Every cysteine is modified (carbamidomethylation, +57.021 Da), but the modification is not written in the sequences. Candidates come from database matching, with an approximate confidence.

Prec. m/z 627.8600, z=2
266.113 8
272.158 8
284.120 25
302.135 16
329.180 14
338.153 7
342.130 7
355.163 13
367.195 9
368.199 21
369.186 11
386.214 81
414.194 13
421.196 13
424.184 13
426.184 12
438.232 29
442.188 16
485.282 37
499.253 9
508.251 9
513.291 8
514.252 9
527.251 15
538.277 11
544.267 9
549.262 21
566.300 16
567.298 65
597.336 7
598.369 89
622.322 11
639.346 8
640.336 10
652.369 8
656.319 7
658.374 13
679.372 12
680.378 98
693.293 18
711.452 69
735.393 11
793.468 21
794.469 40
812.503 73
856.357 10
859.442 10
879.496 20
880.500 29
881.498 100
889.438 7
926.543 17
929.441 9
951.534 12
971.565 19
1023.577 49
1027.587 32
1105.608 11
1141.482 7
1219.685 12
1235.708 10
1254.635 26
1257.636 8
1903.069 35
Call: LNTNTLIVPGGR
Estimated confidence: 0.99
Molecular formula: C54H95N17O17; Precursor mass error: -3.0 ppm; Protein: Hemicentin-1 (HMCN1, Q96RW7); Location: 3007-3018; Species: Homo sapiens; Observed mass: 1253.705 Da; Order not shown by the fragments: L1-N2, P9-G10, G11-R12
Peak annotations: 598.369 y6 | 386.214 y4 | 812.503 y8 | 711.452 y7 | 1023.577 b10 | 485.282 y5 | 1027.587 y10 | 926.543 y9 | 527.251 b5-NH3 | 329.180 b3 | 369.186 y4-NH3 | 640.336 b6-NH3 | 544.267 b5 | 639.346 b6-H2O

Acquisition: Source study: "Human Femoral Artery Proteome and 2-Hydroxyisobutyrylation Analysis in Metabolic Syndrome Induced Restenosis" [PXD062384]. Organism of origin: Homo sapiens. Tissue ground in liquid nitrogen, lysed in Triton X-100 buffer with protease inhibitors, acetone precipitated, trypsin digested, reduced and alkylated, desalted on Strata X SPE; Khib peptide enrichment for the modification analysis; timsTOF Pro LC-MS/MS. Proteolysis was carried out with trypsin. For these measurements the instrument was timsTOF Pro. Fragment m/z values are singly charged equivalents where a charge could be assigned, and as recorded otherwise.